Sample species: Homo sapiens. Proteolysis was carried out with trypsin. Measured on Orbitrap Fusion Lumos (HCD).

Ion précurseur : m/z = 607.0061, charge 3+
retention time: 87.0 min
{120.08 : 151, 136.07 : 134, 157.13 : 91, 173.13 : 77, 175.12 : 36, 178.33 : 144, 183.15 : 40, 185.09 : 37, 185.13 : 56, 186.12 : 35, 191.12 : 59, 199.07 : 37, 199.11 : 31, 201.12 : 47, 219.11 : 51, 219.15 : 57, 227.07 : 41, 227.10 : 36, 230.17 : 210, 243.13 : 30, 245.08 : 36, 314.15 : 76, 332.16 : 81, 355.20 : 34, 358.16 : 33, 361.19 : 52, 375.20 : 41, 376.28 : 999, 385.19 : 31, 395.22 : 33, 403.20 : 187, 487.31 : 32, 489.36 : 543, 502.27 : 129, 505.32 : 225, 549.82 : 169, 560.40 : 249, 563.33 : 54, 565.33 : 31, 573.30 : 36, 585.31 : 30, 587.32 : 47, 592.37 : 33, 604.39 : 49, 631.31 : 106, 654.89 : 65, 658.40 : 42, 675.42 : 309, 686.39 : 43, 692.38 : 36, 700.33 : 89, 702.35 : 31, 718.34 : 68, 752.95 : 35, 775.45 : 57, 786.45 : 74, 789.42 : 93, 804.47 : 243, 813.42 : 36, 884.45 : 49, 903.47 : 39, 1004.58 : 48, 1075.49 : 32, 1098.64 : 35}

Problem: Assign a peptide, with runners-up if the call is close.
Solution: IAPSFAVESIEDALK[TMT6plex] [almost certain, 99%]

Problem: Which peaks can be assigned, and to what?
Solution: 120.08 (imm. F), 157.13 (a2), 173.13 (SI-CO internal), 185.09 (PS internal), 185.13 (b2), 191.12 (FA-CO internal), 201.12 (SI internal), 219.11 (FA internal), 227.07 (ED-H2O internal), 230.17 (intact tag), 243.13 (IE internal), 245.08 (ED internal), 314.15 (PSF-H2O internal), 332.16 (PSF internal), 358.16 (IED internal), 376.28 (y1), 403.20 (APSF internal), 489.36 (y2), 502.27 (PSFAV internal), 560.40 (y3), 587.32 (b6), 631.31 (PSFAVE internal), 658.40 (y4-NH3), 675.42 (y4), 686.39 (b7), 786.45 (y5-H2O), 804.47 (y5), 884.45 (b9-H2O), 1004.58 (y7)

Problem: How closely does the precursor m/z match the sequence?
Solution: With a calculated m/z of 607.0065, the error comes to -0.7 ppm.